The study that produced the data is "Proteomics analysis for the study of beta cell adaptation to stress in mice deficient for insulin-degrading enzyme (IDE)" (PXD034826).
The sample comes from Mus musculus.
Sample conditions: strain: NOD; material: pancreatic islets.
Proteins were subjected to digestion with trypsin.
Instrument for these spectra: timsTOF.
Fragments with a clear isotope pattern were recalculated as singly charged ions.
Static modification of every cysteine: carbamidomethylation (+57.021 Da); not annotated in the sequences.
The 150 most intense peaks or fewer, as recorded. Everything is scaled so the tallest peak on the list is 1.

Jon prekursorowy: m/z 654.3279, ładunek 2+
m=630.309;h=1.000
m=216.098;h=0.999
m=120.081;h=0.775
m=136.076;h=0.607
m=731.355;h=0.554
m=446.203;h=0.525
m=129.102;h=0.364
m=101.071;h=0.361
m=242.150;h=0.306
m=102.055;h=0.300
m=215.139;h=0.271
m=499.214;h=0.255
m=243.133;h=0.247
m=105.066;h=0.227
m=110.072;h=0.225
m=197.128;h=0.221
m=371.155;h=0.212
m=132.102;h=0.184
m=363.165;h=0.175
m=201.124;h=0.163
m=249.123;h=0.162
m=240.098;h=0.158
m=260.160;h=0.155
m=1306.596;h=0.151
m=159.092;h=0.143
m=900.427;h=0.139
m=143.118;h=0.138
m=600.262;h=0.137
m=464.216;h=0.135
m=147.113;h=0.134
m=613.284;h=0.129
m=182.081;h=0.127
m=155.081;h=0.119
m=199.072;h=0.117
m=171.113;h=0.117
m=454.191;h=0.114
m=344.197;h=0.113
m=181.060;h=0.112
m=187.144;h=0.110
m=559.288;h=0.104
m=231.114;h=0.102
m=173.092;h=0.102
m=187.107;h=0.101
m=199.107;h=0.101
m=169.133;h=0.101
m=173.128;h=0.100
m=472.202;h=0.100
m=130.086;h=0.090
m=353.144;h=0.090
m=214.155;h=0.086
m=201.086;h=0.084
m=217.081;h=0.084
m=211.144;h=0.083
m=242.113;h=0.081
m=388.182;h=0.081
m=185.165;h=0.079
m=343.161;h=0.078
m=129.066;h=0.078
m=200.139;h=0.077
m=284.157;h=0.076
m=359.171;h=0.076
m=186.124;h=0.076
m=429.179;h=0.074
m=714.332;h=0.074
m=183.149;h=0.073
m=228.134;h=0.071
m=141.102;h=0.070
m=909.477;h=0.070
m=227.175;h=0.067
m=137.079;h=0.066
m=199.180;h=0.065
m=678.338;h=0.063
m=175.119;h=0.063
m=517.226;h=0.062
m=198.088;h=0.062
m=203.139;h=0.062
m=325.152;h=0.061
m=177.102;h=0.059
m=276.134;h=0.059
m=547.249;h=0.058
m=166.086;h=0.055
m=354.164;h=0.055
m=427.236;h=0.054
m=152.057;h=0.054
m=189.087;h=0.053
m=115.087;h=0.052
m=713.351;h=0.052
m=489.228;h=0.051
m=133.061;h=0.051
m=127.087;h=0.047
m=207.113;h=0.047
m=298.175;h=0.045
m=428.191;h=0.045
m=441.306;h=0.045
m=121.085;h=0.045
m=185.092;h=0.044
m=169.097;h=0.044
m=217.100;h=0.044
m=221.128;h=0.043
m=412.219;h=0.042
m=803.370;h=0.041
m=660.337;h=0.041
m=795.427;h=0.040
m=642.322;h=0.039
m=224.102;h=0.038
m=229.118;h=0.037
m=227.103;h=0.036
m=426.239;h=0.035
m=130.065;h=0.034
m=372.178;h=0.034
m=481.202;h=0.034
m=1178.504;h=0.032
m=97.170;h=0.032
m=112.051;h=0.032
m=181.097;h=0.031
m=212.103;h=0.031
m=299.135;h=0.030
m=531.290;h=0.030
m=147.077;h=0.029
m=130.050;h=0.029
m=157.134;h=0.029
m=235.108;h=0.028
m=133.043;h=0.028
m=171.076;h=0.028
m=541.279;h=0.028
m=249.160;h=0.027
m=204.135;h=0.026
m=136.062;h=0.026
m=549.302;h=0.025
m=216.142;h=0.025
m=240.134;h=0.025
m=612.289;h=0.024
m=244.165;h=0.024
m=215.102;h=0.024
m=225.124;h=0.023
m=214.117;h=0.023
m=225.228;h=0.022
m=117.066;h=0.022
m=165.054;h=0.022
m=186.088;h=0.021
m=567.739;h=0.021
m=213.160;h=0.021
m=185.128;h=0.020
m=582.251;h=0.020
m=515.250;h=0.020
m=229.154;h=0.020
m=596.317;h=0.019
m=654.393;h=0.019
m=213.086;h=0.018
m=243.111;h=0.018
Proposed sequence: SQFTITPGSEQI
Probability: 99%
Mass error: +0.6 ppm; Bonds covered: 7 of 11; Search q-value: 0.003; Taxon: Mus musculus; Measured neutral mass: 1306.641 Da
Assigned peaks:
imm(Q) 101.07
imm(E) 102.06
imm(F) 120.08
imm(F) 13C 121.09
y1 132.10
b2-H2O 198.09
b2-NH3 199.07
b2 216.10
b2 13C 217.10
int. PGS-H2O 224.10
int. PGS 242.11
y2-H2O 242.15
y2-NH3 243.13
y2 260.16
int. TPGS 343.16
b3 363.17
int. PGSE 371.16
y3-NH3 372.18
b4-H2O 446.20
b4 464.22
int. PGSEQ 499.21
y5-H2O 515.25
b5-H2O 559.29
y6-NH3 613.28
y6 630.31
b6-H2O 660.34
b6 678.34
y7-H2O 713.35
y7-NH3 714.33
y7 731.36